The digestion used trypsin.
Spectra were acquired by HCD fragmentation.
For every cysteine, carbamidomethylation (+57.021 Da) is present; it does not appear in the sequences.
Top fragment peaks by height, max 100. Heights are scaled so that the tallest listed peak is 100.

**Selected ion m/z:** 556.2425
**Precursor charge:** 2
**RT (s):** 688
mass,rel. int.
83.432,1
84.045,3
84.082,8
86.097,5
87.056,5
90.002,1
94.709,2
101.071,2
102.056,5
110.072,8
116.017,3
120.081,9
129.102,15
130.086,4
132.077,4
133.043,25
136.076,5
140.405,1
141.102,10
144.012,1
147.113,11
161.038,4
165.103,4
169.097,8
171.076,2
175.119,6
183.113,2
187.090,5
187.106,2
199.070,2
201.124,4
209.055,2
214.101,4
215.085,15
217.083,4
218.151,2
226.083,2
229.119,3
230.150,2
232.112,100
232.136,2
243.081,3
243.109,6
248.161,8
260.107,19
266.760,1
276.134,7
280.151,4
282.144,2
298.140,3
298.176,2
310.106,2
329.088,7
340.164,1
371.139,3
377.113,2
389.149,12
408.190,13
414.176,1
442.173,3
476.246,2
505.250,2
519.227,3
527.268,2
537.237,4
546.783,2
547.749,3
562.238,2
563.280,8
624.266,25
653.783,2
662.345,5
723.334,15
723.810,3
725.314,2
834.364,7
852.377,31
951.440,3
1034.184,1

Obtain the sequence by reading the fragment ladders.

Precursor m/z 556.2425, charge 2+, neutral mass 1110.470 Da.

y series, C-terminal residue first, counted from water plus a proton (19.018):
y1 147.113: +128.095 = K
y2 248.161: +101.048 = T
y3 408.190: +160.029 = C(+57.02)
y4 537.237: +129.047 = E
y5 624.266: +87.029 = S
y6 723.334: +99.068 = V
y7 852.377: +129.043 = E
y8 951.440: +99.063 = V
Gap from the last y ion to MH+: 160.04 = C(+57.02)

With a proton (1.007) as the starting point, the b ladder from the N-terminus reads:
b2 260.107: +259.100 = a gap, perhaps C(+57.02) + V, or M + Q
b3 389.149: +129.042 = E

The peptide CVEVSECTK is the match, with a theoretical mass of 1110.469 Da.

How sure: 99%
Assignments: 147.113 is y1 | 248.161 is y2 | 408.190 is y3 | 537.237 is y4 | 624.266 is y5 | 723.334 is y6 | 852.377 is y7 | 951.440 is y8 | 260.107 is b2 | 389.149 is b3 | 129.102 is y1-18 | 130.086 is y1-17 | 230.150 is y2-18 | 519.227 is y4-18 | 834.364 is y7-18 | 371.139 is b3-18 | 133.043 is a1 | 232.112 is a2 | 199.070 is int SE-18 | 201.124 is int VE-28 | 217.083 is int SE | 229.119 is int VE | 377.113 is int SEC | 84.045 is immonium E-18 | 84.082 is immonium K-17 | 102.056 is immonium E